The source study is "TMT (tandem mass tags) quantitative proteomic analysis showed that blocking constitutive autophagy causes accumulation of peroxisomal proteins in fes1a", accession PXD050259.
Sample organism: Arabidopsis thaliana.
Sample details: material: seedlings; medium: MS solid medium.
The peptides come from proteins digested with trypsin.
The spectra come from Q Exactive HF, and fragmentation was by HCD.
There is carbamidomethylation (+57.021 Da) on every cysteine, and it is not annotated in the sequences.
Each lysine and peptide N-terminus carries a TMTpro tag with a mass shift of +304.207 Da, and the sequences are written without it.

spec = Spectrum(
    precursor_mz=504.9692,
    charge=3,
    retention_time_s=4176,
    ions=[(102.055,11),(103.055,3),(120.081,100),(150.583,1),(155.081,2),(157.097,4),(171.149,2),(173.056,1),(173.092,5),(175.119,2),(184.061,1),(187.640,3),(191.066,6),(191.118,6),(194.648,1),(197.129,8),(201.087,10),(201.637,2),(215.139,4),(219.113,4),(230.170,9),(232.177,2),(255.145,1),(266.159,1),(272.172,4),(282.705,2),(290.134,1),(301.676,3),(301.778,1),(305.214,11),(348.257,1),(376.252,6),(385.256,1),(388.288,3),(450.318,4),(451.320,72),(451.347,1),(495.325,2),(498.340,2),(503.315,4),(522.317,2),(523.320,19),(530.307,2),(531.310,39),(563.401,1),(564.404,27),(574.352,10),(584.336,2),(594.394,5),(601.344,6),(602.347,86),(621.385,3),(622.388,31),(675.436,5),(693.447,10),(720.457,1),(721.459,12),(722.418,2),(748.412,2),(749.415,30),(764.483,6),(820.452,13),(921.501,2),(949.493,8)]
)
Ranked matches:
* PEAFAELK (0.99)
PTMs: only the fixed ones
Formula: C58[13C]14H115N11[15N]4O19
Error: +0.9 ppm
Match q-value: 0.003
Stretches of unproven order: P1-E2
Annotated peaks:
ion	m/z
E immonium	102.055
F immonium	120.081
internal EA-28	173.092
internal AF-28	191.118
internal EA	201.087
internal AF	219.113
y2^2+	282.705
cleaved tag	305.214
y1	451.320
a2	503.315
b2	531.310
y2	564.404
a3	574.352
b3-18	584.336
b3	602.347
y3-18	675.436
y3	693.447
b4	749.415
y4	764.483
b5	820.452
a6	921.501
b6	949.493